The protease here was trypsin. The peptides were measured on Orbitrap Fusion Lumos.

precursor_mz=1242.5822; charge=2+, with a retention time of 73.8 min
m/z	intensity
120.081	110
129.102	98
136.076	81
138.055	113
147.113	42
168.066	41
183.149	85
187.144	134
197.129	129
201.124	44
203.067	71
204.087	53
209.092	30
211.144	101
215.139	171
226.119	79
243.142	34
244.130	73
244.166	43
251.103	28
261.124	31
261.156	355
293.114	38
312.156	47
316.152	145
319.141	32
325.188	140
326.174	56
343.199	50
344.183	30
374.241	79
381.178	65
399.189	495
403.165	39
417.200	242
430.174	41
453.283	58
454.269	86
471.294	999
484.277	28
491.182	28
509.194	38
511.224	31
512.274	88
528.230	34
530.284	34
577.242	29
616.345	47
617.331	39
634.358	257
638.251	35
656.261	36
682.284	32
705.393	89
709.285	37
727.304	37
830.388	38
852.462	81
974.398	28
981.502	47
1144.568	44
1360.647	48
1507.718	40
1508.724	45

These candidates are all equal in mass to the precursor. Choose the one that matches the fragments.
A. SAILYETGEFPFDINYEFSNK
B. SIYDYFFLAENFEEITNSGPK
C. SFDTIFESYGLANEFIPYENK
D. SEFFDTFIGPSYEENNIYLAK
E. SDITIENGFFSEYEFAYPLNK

E, that is, SDITIENGFFSEYEFAYPLNK. The number of matched b and y ions is 2 for A, 3 for B, 2 for C, 3 for D and 16 for E.

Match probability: 99%
Ion assignments: y1 +K at 147.113, y2 +N at 261.156, y3 +L at 374.241, y4 +P at 471.294, y5 +Y at 634.358, y6 +A at 705.393, y7 +F at 852.462, y8 +E at 981.502, y9 +Y at 1144.568, y11 +SE at 1360.647, y12 +F at 1507.718, b2 +SD at 203.067, b3 +I at 316.152, b4 +T at 417.200, b5 +I at 530.284, b8 +ENG at 830.388, y1-H2O at 129.102, y2-NH3 at 244.130, y4-H2O at 453.283, y4-NH3 at 454.269, y5-NH3 at 617.331, b4-H2O at 399.189, b5-H2O at 512.274, internal-PL-CO at 183.149, internal-IT-CO at 187.144, internal-IT-H2O at 197.129, internal-PL at 211.144, internal-IT at 215.139, internal-YP at 261.124, internal-EY at 293.114, internal-NGF at 319.141, internal-PLN at 325.188, internal-TIE-H2O at 326.174, internal-TIE at 344.183, internal-FFSE at 511.224, imm(F) at 120.081, imm(Y) at 136.076, y12 13C at 1508.724